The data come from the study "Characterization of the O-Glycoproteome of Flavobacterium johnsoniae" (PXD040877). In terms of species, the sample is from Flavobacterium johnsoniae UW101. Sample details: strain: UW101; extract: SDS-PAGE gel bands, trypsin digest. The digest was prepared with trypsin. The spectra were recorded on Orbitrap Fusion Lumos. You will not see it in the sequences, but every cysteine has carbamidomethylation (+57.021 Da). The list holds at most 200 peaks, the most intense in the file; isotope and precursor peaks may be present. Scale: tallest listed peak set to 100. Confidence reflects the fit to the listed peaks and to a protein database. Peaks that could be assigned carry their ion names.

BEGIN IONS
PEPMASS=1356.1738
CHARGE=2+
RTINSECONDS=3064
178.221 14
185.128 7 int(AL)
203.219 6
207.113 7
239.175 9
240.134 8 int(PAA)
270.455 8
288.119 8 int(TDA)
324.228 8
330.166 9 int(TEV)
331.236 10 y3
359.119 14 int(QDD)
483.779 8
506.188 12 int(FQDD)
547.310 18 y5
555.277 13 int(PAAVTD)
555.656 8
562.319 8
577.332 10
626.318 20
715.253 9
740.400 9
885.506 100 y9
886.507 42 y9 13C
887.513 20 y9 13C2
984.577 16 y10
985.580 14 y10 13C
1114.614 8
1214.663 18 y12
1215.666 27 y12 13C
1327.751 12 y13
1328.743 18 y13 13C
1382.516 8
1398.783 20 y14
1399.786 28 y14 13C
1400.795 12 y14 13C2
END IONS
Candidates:
* EVSFQDDYTEVALTEVPAAVTDALK, fairly confident
Calculated mass: 2710.3225 Da; Mass error: +3.9 ppm; Bond coverage: 7 of 24; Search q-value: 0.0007